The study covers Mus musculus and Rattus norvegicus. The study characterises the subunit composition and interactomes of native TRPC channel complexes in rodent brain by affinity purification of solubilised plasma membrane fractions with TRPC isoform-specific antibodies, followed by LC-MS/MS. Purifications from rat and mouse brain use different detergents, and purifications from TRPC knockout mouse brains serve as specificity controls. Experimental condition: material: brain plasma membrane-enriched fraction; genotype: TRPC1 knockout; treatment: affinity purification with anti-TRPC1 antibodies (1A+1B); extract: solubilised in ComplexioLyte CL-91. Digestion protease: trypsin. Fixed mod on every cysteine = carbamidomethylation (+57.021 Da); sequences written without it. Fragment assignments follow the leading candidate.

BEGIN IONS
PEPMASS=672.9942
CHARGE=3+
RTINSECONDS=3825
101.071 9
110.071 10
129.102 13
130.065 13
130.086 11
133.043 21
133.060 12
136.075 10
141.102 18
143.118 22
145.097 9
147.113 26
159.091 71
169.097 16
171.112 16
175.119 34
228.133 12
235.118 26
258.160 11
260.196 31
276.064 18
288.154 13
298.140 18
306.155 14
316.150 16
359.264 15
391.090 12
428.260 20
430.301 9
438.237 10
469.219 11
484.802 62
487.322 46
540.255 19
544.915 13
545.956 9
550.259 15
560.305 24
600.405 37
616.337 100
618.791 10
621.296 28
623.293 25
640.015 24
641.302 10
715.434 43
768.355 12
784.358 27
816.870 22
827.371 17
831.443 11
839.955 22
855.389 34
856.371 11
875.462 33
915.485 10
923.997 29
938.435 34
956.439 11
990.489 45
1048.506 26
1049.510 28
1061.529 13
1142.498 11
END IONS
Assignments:
- 147.113: y1
- 260.196: y2
- 359.264: y3
- 430.301: y4
- 487.322: y5
- 600.405: y6
- 715.434: y7
- 875.462: y8
- 438.237: y8²⁺
- 990.489: y9
- 1061.529: y10
- 316.150: b3
- 550.259: b5
- 621.296: b6
- 784.358: b7
- 855.389: b8
- 956.439: b9
- 1142.498: b11
- 129.102: y1-H2O
- 130.086: y1-NH3
- 298.140: b3-H2O
- 938.435: b9-H2O
- 288.154: a3
- 228.133: GAV internal
- 306.155: PHA internal
- 391.090: DCD internal
- 469.219: PHAY internal
- 540.255: PHAYA internal
- 641.302: PHAYAT internal
- 110.071: imm(H)
- 133.043: imm(C(cam))
- 136.075: imm(Y)
What it could be:
#1 [Formyl]-STVPHAYATADCDLGAVLK [less likely]
#2 S[Formyl]TVPHAYATADCDLGAVLK [less likely]
#3 ST[Formyl]VPHAYATADCDLGAVLK [less likely]
Source protein: Pyruvate dehydrogenase protein X component, mitochondrial (Pdhx, Q8BKZ9)
Location: 296-314
Measured neutral mass: 2015.961 Da